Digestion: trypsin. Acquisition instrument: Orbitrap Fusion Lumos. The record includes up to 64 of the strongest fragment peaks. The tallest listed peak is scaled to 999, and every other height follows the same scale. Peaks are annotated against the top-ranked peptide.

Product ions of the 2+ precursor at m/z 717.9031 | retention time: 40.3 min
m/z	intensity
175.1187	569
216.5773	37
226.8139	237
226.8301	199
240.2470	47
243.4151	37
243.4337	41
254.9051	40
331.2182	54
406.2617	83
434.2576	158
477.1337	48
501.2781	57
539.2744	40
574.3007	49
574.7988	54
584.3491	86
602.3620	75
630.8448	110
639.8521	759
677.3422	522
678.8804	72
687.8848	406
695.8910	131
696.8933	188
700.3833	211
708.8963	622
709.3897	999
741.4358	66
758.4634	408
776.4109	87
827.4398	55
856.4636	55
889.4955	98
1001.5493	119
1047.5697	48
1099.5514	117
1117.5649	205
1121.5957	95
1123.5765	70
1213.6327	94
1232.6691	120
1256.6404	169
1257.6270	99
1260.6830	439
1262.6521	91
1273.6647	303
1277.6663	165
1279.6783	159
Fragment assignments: 175.12 -> y1+ +R; 331.22 -> y2+ +R; 758.46 -> y7+; 1001.55 -> y10+ +GAD; 501.28 -> y10++; 434.26 -> b1+ +[+304.2071]-E; 677.34 -> b4+ +GAD; 776.41 -> b5+ +V; 889.50 -> b6+ +L; 1047.57 -> b8+ +TG; 1260.68 -> b10+ +GR; 630.84 -> b10++; 741.44 -> y7-NH3+; 856.46 -> y8-NH3+; 406.26 -> a1+; 708.90 -> precursor-H2O++; 709.39 -> precursor-NH3++
Proposed peptide: [+304.2071]-EGADVLTGGRR - 0.99
Chemical formula: C53[13C]7H104N18[15N]2O20; Measured neutral mass: 1433.792 Da; Residues whose order the peaks leave open: G2-D4, T7-G8